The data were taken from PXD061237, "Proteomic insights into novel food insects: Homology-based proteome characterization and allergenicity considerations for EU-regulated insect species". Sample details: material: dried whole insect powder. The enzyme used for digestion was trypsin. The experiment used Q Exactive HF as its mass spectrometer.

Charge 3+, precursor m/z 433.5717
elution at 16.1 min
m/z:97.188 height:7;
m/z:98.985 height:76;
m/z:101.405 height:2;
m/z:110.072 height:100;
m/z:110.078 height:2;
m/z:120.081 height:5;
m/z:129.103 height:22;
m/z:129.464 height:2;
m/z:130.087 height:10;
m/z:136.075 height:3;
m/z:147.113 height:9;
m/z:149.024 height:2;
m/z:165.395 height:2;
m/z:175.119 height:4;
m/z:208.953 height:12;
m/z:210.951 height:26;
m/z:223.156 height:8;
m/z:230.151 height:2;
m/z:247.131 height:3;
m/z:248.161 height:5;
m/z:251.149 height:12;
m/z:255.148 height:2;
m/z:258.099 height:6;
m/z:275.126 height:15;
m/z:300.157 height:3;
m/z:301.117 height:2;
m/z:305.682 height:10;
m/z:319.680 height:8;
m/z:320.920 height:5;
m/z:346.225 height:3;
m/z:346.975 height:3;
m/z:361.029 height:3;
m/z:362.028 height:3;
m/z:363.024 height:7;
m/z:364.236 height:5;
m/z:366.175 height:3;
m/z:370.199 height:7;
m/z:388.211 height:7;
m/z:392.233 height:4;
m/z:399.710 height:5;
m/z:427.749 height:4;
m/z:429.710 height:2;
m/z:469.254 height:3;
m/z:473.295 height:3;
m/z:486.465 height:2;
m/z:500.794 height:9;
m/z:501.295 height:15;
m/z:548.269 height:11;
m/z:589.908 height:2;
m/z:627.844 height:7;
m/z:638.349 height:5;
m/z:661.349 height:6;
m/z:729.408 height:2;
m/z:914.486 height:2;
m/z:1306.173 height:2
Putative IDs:
- HHLLHIDANTK	99%
Molecular formula: C57H91N19O16
Precursor error: +3.2 ppm
Bond coverage: 8 of 10
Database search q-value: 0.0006
Protein match: Apolipophorins (Q9U943)
Location: 2342-2352
Order not shown by the fragments: D7-A8
Interpreted peaks: y1+ at 147.11, y2+ at 248.16, y5+ at 548.27, y6+ at 661.35, y7++ at 399.71, b2+ at 275.13, b3+ at 388.21, b4+ at 501.30, b4++ at 251.15, b5+ at 638.35, b5++ at 319.68, b8++ at 469.25, y1-H2O+ at 129.10, y1-NH3+ at 130.09, y2-H2O+ at 230.15, b3-H2O+ at 370.20, a2+ at 247.13, int IDA at 300.16, int DAN at 301.12, int HLL at 364.24, int HID at 366.18, immonium H at 110.07